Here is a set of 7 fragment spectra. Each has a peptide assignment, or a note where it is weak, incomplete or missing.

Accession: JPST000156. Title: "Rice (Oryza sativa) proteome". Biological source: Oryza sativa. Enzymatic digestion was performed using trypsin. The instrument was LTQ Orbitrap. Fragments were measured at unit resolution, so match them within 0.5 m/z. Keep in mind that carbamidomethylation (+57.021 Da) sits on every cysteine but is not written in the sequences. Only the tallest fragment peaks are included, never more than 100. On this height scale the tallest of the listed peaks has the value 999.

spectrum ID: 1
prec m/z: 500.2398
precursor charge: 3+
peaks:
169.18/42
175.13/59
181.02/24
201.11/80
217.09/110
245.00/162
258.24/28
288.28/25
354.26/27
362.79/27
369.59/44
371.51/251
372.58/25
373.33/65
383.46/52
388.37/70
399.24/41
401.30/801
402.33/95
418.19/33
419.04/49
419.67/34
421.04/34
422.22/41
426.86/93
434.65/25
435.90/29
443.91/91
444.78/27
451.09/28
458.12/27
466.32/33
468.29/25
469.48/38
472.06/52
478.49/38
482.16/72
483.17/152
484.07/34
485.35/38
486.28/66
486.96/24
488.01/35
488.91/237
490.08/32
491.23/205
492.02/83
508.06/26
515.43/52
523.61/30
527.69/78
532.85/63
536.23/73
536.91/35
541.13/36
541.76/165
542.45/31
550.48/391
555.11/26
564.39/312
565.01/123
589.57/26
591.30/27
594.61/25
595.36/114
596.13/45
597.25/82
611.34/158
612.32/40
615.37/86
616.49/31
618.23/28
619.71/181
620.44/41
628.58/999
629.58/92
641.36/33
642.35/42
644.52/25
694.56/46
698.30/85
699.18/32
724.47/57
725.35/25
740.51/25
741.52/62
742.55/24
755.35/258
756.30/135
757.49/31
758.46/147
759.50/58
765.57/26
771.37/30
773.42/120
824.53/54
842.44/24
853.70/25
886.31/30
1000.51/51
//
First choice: no confident match
Measured neutral mass: 1497.698 Da

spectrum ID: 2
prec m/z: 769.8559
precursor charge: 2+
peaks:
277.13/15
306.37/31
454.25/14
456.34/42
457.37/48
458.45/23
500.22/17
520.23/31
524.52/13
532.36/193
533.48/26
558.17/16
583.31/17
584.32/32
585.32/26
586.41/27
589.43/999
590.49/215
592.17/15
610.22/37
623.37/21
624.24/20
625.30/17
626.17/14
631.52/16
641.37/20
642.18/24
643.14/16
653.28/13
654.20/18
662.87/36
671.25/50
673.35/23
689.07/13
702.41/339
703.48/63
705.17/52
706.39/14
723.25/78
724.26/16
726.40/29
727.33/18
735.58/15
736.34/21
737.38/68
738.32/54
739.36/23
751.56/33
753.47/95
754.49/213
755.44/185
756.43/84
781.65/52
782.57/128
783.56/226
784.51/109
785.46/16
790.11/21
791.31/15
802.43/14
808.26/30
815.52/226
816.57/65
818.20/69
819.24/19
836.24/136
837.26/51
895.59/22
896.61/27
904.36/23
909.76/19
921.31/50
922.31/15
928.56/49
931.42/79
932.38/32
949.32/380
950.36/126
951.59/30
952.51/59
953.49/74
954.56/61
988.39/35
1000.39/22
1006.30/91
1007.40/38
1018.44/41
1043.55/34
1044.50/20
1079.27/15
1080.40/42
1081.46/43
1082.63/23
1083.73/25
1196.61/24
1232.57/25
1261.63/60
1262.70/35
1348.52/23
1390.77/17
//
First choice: no peptide assigned
Measured neutral mass: 1537.697 Da

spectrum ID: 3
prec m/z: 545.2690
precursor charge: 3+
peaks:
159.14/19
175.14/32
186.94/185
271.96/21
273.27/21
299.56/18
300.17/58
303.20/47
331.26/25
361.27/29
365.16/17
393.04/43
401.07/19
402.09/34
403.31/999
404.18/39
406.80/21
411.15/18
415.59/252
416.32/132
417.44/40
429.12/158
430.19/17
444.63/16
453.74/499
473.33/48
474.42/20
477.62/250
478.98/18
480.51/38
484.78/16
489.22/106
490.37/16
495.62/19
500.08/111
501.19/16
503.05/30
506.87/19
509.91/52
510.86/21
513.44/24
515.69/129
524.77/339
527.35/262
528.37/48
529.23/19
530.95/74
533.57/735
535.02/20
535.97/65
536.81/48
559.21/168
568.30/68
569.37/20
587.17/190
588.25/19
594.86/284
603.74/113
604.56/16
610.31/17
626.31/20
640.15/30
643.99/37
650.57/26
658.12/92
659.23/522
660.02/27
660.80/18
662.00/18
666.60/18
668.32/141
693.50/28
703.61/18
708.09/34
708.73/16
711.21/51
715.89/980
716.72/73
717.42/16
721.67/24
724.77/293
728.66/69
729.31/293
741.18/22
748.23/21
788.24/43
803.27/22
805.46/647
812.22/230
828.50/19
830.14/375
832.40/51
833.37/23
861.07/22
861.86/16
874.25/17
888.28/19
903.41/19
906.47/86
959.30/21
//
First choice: unknown
Measured neutral mass: 1632.785 Da

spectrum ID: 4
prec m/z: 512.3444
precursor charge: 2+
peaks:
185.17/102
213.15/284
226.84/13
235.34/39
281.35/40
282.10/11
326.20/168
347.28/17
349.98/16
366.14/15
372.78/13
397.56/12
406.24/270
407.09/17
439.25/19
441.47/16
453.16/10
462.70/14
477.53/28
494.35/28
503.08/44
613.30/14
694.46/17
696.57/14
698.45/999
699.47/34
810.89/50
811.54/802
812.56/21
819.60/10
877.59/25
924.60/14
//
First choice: VLLPVLLEK
How sure: 0.85
Not ruled out: -
Calculated mass: 1022.6740 Da | Precursor error: +0.3 ppm | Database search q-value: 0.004 | Measured neutral mass: 1022.674 Da
Fragment annotation:
y6 698.45
y7 811.54
b2 213.15
y7 2+ 406.24
b3 326.20
a2 185.17
y6 M+1 699.47
a5 494.35
b8 877.59
y7 M+1 812.56

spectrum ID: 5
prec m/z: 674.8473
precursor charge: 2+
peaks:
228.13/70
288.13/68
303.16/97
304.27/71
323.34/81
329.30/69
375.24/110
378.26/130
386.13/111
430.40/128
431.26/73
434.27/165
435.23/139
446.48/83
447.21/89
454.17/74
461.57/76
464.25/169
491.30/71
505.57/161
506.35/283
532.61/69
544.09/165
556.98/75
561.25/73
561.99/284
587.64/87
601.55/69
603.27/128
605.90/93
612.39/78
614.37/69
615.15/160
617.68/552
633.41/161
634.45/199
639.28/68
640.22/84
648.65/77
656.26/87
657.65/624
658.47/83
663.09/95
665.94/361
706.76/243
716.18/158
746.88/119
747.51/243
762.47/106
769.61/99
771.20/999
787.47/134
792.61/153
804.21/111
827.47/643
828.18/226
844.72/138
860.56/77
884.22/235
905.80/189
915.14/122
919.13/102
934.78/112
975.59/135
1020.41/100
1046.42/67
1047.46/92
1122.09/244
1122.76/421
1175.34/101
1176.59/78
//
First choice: GDDDSLLKAMKR
How sure: 0.95
Not ruled out: -
Calculated mass: 1347.6816 Da | Precursor error: -1.2 ppm | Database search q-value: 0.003 | Measured neutral mass: 1347.680 Da
Fragment annotation:
b8-NH3 827.47
parent-H2O 2+ 665.94
y3 434.27
y5 633.41
b7 716.18
y7 2+ 430.40
b6 603.27
a4 375.24
y2 303.16
y10 1176.59
b3 288.13
b10 1046.42

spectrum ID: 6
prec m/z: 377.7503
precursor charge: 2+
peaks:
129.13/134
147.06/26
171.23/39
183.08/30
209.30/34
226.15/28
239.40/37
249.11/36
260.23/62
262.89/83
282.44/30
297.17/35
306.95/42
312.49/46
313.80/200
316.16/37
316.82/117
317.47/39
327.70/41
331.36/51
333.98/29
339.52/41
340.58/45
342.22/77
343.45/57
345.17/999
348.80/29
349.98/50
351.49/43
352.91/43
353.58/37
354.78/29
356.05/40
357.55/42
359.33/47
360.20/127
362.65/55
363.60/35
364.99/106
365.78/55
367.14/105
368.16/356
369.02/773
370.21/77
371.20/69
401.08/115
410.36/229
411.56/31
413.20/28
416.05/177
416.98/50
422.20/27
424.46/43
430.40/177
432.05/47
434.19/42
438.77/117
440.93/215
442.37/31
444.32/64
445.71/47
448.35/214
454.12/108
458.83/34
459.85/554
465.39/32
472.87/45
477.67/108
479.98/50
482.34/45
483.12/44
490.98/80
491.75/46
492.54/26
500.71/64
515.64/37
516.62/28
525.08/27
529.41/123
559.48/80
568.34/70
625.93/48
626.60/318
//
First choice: KPVAAIR
How sure: 0.35
Not ruled out: -
Measured neutral mass: 753.486 Da
Fragment annotation:
parent-H2O 2+ 369.02
y6 626.60
y6 2+ 313.80
y4 430.40
y5 529.41
y3 359.33
b2-NH3 209.30
b2 226.15

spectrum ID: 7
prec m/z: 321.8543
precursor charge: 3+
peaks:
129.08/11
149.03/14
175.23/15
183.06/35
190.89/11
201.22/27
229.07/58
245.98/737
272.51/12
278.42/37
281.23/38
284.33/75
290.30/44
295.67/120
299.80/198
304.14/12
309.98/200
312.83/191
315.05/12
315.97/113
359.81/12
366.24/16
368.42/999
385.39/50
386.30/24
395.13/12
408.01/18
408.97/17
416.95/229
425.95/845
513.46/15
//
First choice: IDHGRPIR
How sure: 0.85
Not ruled out: -
Calculated mass: 962.5410 Da | Precursor error: +0.1 ppm | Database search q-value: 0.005 | Measured neutral mass: 962.541 Da
Fragment annotation:
y6 2+ 368.42
y7 2+ 425.95
y6 3+ 245.98
y7-H2O 2+ 416.95
y5 2+ 299.80
parent-H2O 3+ 315.97
y7 3+ 284.33
b2 229.07
y3 385.39
b5 2+ 290.30
b5-H2O 2+ 281.23
a2 201.22